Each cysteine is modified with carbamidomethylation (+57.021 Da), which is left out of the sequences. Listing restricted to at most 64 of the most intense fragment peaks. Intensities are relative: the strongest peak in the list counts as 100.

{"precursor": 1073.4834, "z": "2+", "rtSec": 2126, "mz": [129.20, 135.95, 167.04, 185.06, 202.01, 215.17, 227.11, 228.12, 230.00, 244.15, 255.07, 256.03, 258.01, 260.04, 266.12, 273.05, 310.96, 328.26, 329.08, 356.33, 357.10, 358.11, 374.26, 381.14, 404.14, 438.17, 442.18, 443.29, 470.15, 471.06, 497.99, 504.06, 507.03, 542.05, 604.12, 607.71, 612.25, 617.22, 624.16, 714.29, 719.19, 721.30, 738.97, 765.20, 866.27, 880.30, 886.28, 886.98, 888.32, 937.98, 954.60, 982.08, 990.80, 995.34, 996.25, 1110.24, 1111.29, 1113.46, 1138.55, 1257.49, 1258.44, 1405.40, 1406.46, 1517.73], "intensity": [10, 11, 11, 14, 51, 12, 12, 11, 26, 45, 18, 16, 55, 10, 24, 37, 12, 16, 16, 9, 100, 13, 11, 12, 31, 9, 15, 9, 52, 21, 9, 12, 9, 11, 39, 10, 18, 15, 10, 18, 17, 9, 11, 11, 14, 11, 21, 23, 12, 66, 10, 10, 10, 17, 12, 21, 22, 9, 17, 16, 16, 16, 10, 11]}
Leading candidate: NSAPCVIFFDEFDSLCPK
Confidence: firm, 99%
Modified residues: only the fixed ones
Molecular formula: C96H140N22O30S2
Error: -1.1 ppm
Matched intensity: 31%
Protein: Smallminded, isoform A (smid, Q9VS62)
Organism: Drosophila melanogaster
Measured neutral mass: 2144.952 Da
Annotation: 202.01 [b2]; 244.15 [y2]; 604.12 [y5]; 273.05 [b3]; 404.14 [y3]; 714.29 [a7]; 255.07 [b3-H2O]; 612.25 [b6-NH3]; 719.19 [y6]; 995.34 [y8]; 1257.49 [y10]; 1258.44 [y10 isotope]; 866.27 [y7]; 185.06 [b2-NH3]; 227.11 [y2-NH3]; 996.25 [y8 isotope]; 1517.73 [y12]

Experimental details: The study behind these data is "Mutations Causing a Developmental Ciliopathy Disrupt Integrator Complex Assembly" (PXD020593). The study covers Drosophila melanogaster and Homo sapiens. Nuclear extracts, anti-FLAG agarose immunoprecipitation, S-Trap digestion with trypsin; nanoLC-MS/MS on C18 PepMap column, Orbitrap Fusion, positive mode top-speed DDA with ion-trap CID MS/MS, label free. The digesting enzyme was trypsin. Instrument used: Orbitrap Fusion. Fragment masses are of low resolution, good to about 0.5 m/z.